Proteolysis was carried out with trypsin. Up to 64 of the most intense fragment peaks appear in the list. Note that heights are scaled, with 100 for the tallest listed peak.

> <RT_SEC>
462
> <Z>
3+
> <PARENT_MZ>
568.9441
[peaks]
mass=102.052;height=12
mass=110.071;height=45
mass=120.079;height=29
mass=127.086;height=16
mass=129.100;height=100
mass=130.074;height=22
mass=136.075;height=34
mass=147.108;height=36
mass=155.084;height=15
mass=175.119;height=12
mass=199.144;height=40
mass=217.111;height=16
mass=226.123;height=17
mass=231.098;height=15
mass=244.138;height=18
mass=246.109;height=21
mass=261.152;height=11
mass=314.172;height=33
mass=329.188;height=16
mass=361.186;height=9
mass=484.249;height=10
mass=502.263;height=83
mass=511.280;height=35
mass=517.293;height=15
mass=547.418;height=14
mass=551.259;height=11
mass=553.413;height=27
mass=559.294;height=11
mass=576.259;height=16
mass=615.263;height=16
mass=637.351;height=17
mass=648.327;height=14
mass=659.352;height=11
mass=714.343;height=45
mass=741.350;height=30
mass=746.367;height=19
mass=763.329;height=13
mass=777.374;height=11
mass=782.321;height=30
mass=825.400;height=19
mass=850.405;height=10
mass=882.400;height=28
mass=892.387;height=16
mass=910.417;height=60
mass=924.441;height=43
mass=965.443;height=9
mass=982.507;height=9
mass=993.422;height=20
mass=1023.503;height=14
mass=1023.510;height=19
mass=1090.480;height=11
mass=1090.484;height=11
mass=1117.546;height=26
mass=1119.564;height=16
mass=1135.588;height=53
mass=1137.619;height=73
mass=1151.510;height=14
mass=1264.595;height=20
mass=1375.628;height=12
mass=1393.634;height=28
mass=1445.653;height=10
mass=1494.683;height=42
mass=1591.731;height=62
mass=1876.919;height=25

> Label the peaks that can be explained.
- 110.07: imm(H)
- 314.17: internal EIA
- 484.25: y5-H2O
- 502.26: y5
- 576.26: y11(2+)
- 714.34: y7
- 965.44: y9
- 1151.51: y11
- 1264.60: y12
- 1375.63: y13-H2O
- 1393.63: y13
- 1494.68: y14
- 1591.73: y15

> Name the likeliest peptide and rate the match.
IPTEIADNHPDPGSNK
ID confidence: high, 99%

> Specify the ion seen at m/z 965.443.
The ion observed at m/z 965.443 is y9. It represents the last 9 residues (NHPDPGSNK), charge 1+.